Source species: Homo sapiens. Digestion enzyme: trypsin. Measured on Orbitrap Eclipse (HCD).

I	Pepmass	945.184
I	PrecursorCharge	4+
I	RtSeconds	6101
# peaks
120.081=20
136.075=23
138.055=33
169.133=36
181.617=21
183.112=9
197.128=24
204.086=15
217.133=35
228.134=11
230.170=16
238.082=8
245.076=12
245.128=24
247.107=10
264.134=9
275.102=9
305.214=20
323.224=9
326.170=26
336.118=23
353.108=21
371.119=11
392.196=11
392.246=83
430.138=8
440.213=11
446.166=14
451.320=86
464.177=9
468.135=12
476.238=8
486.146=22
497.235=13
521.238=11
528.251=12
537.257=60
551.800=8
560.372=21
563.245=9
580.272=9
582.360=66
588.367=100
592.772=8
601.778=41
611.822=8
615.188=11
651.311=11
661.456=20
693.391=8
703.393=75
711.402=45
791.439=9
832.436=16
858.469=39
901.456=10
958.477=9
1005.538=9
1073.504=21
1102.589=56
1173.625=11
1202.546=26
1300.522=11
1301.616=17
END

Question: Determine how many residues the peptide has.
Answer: Length: 28 residues.

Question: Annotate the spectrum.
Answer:
120.08: imm(F)
136.08: imm(Y)
169.13: internal PV-28
197.13: internal PV
217.13: internal PF-28
228.13: internal VQ
245.08: internal DE
245.13: internal PF
305.21: cleaved tag
326.17: internal PVE
336.12: internal YGD
392.20: internal PFF
392.25: b1
440.21: internal PVEN
451.32: y1
464.18: internal QYGD
497.24: internal PVENG
521.24: internal PFFE
551.80: y6^2
560.37: a3
582.36: y2
588.37: b3
693.39: y3-18
703.39: b4
711.40: y3
832.44: b5
858.47: y4
901.46: b6-98
958.48: y14^2
1005.54: y5
1073.50: b8-98
1102.59: y6
1173.63: y7
1202.55: b9-98
1300.52: b9
1301.62: b10-98

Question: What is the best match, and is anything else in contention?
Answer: [TMTpro]-SPVDES[Phospho]GDEVQYGDVPVENGM[Oxidation]APFFEMK[TMTpro]
Assignment confidence: 0.99
Close rivals: none found

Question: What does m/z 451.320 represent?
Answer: That's y1 at m/z 451.320, in other words the last residue (K), charge 1+.